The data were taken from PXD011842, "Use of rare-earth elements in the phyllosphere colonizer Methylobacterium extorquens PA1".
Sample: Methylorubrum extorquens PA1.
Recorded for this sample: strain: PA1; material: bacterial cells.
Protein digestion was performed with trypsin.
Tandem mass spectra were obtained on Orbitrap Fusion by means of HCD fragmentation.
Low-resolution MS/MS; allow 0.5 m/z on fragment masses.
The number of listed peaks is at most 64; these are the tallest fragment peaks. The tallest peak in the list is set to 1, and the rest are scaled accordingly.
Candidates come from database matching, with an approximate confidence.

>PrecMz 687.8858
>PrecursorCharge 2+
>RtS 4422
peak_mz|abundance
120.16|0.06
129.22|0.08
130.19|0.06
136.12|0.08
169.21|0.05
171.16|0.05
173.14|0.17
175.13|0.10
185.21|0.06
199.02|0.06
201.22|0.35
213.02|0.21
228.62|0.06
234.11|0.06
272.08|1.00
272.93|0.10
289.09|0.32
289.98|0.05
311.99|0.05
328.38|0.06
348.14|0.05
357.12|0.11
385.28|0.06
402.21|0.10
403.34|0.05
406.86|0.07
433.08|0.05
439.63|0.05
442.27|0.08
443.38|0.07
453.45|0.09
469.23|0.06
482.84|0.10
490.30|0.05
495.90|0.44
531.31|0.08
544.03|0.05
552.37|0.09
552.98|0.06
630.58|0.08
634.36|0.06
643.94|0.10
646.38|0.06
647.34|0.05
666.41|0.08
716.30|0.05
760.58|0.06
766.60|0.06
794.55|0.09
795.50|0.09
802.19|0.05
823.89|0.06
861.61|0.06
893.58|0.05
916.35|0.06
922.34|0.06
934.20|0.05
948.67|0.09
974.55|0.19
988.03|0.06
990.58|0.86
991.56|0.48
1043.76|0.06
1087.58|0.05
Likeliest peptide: SLAIPVYEVVER, confident
Mods: none
Formula: C63H103N15O19
Calculated monoisotopic mass: 1373.7555 Da
Intensity explained: 48%
Organism: Methylorubrum extorquens
Order not shown by the fragments: S1-L2, Y7-E11
Identified fragments:
| m/z | ion |
|---|---|
| 272.08 | b3 |
| 990.58 | y8 |
| 991.56 | y8 isotope |
| 495.90 | y8^2 |
| 201.22 | b2 |
| 173.14 | a2 |
| 175.13 | y1 |
| 794.55 | y6 |
| 552.37 | y9^2 |
| 136.12 | Y immonium |
| 893.58 | y7 |